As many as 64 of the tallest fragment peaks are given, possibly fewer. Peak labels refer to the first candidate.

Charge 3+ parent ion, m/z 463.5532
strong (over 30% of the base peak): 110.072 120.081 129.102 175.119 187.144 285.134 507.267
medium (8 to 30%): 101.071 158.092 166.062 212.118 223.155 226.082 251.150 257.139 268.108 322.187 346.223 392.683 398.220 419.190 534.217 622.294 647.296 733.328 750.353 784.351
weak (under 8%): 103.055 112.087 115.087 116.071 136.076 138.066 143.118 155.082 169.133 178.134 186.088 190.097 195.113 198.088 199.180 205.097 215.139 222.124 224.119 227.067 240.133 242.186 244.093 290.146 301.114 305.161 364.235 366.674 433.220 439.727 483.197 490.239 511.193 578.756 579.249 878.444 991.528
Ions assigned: 175.119 y1 +R, 290.146 y2 +D, 419.190 y3 +E, 534.217 y4 +D, 647.296 y5 +L, 784.351 y6 +H, 392.683 y6^2, 215.139 b2 +TL, 158.092 y1-17, 578.756 y9-18^2, 579.249 y9-17^2, 187.144 a2, 398.220 FHL internal, 101.071 Imm-Q, 110.072 Imm-H, 112.087 Imm-R-17, 120.081 Imm-F
Leading candidate: TLQDFHLDEDR (firm)
Mods: none
Molecular formula: C59H89N17O22
Calculated monoisotopic mass: 1387.6368 Da
Error: +0.7 ppm
Matched intensity: 44%
Source protein: Alpha-2 antiplasmin (Serpinf1, Q68G45)
Specificity: one end was not made by the enzyme
Residues whose order the peaks leave open: T1-L2, Q3-F5

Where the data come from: Organism of origin: Rattus rattus. Bone decalcified in 10% formic acid; the insoluble pellet was extracted with guanidine hydrochloride, buffer-exchanged, reduced, alkylated, trypsin-digested and C18-desalted; nanoLC-MS/MS on a Q Exactive Plus with a top-10 DDA method. Sample details: material: limb bone; extract: acid-insoluble guanidine hydrochloride extract. The proteins underwent trypsin digestion.